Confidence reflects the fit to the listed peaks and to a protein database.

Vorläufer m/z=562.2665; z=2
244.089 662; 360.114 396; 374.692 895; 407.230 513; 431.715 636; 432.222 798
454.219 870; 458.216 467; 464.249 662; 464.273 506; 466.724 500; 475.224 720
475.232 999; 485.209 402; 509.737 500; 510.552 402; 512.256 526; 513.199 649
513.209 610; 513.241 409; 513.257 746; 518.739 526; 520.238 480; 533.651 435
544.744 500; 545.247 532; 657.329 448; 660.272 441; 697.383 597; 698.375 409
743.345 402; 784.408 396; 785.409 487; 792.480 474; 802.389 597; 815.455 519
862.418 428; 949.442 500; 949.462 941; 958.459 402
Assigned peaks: 407.23 -> y3 +LKM[Oxidation], 464.25 -> y4 +G, 374.69 -> y6^2 +HF, 862.42 -> y8 +GG, 431.72 -> y8^2, 949.46 -> y9 +S, 475.23 -> y9^2, 518.74 -> y10^2 +S, 513.21 -> b6, 660.27 -> b7 +F, 958.46 -> b10 +GLK, 466.72 -> y9-NH3^2, 509.74 -> y10-H2O^2, 244.09 -> b3-H2O, 485.21 -> a6
Proposed peptides:
1. SSSGGHFGLKM[Oxidation], probability 0.99
PTMs: oxidation on M11 | Error: +5.0 ppm | Intensity explained: 41% | Protein match: Seminal vesicle secretory protein 5 (Svs5, P30933) | Species: Mus musculus | Residues whose order the peaks leave open: L9-K10

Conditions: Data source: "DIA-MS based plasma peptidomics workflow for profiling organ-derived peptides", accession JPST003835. Source organism: Mus musculus. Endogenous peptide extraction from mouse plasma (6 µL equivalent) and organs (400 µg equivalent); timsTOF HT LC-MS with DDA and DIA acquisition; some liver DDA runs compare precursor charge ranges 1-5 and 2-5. Data were acquired on peptides that had not been treated with a protease. Analysis was carried out on timsTOF HT.